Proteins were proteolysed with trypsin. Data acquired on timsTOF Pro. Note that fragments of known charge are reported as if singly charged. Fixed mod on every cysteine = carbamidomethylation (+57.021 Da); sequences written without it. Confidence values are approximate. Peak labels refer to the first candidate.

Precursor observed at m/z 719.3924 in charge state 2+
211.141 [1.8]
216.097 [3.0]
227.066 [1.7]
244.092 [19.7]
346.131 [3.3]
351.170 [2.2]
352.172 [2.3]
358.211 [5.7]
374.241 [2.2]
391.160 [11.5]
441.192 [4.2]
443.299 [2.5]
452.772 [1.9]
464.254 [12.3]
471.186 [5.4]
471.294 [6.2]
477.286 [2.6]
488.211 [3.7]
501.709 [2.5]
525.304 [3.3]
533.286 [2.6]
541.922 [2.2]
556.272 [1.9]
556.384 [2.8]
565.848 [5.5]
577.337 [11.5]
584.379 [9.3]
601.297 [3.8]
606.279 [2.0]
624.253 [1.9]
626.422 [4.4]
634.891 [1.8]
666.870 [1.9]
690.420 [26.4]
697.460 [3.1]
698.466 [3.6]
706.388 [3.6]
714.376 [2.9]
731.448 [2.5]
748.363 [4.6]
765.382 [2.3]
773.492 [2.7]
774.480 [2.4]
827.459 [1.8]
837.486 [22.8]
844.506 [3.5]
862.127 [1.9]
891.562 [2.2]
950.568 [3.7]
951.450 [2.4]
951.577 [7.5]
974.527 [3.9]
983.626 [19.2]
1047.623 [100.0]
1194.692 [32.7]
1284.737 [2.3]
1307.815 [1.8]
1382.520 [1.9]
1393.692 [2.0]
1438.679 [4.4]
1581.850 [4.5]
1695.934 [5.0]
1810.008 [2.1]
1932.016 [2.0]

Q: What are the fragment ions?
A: y9 = 1047.623, y10 = 1194.692, y6 = 690.420, y7 = 837.486, b2 = 244.092, y9-CH4SO = 983.626, y4 = 464.254, y5 = 577.337, b3 = 391.160, internal PLFLI = 584.379, internal PLFL = 471.294, internal FPL = 358.211, b4-NH3 = 471.186, b6 = 748.363, y6-CH4SO = 626.422, b8 = 974.527, b5 = 601.297, y8 = 950.568, b4 = 488.211, internal PLFLII = 697.460, a2 = 216.097, y7-CH4SO = 773.492, y3 = 351.170, internal LFL = 374.241, internal PL = 211.141, b2-NH3 = 227.066

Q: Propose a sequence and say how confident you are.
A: DQFPLFLIIM[Oxidation]GK (0.99)

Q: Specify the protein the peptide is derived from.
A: FAS-associated factor 1 (Faf1, P54731), residues 445 to 456.